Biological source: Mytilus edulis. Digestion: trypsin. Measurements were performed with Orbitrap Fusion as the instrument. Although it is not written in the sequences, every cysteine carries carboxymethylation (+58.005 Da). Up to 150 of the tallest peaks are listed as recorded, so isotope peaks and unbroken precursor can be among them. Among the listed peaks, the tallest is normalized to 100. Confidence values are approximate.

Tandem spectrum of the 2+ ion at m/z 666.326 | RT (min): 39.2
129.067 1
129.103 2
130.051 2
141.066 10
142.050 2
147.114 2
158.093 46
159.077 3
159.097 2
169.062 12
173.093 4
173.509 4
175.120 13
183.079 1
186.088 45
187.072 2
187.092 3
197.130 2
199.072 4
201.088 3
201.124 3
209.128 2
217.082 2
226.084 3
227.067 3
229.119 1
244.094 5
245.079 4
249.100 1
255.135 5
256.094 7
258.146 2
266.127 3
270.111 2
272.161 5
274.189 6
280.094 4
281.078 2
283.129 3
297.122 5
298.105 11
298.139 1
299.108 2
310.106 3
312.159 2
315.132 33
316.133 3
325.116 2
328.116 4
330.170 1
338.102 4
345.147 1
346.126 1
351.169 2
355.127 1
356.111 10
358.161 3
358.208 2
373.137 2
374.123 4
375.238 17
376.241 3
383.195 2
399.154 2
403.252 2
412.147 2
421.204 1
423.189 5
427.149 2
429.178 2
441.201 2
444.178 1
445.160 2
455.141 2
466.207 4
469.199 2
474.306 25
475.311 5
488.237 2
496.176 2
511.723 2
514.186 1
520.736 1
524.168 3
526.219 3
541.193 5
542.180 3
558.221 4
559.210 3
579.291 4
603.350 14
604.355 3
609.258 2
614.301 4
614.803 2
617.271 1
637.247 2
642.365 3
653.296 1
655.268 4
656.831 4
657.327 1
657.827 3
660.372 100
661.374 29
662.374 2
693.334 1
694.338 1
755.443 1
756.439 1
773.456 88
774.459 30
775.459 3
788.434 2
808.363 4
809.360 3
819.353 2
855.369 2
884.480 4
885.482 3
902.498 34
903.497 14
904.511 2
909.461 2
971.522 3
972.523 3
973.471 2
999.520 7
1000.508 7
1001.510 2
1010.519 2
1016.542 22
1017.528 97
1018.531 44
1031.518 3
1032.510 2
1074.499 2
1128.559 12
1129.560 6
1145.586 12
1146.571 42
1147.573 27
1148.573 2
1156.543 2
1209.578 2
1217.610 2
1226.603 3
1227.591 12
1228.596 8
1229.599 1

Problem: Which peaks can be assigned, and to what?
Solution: 175.120 y1 +R, 274.189 y2 +V, 375.238 y3 +T, 474.306 y4 +V, 603.350 y5 +E, 660.372 y6 +G, 773.456 y7 +L, 902.498 y8 +E, 1017.528 y9 +N(deam), 1146.571 y10 +E, 1217.610 y11 +A, 186.088 b2 +NA, 315.132 b3 +E, 358.208 y3-NH3, 642.365 y6-H2O, 755.443 y7-H2O, 999.520 y9-H2O, 1000.508 y9-NH3, 1128.559 y10-H2O, 169.062 b2-NH3, 297.122 b3-H2O, 298.105 b3-NH3, 412.147 b4-H2O, 541.193 b5-H2O, 542.180 b5-NH3, 158.093 a2, 159.077 internal GE-CO, 173.093 internal AE-CO, 183.079 internal AE-H2O, 187.072 internal GE, 201.088 internal AE, 201.124 internal VT, 217.082 internal EN(deam)-CO, 227.067 internal EN(deam)-H2O, 229.119 internal EV, 245.079 internal EN(deam), 312.159 internal EVT-H2O, 330.170 internal EVT, 356.111 internal EN(deam)E-H2O, 358.161 internal N(deam)EL, 374.123 internal EN(deam)E, 445.160 internal AEN(deam)E, 159.097 a2 iso1, 187.092 b2 iso1, 299.108 b3-NH3 iso1, 316.133 b3 iso1, 376.241 y3 iso1, 475.311 y4 iso1, 604.355 y5 iso1, 661.374 y6 iso1, 662.374 y6 iso2, 774.459 y7 iso1, 775.459 y7 iso2, 903.497 y8 iso1, 1001.510 y9-NH3 iso1, 1018.531 y9 iso1, 1129.560 y10-H2O iso1, 1147.573 y10 iso1, 1148.573 y10 iso2

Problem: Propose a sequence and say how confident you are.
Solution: NAEN(deam)ELGEVTVR
Confidence: confident

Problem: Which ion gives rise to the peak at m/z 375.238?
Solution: The identity of the m/z 375.238 peak is y3: the last 3 residues (TVR), charge 1+.

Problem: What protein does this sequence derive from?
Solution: Paramyosin (MEDL_24660, A0A8S3RM96), residues 628 to 639.

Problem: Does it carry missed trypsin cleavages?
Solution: None.

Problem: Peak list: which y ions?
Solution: y1, y2, y3, y4, y5, y6, y7, y8, y9, y10 and y11.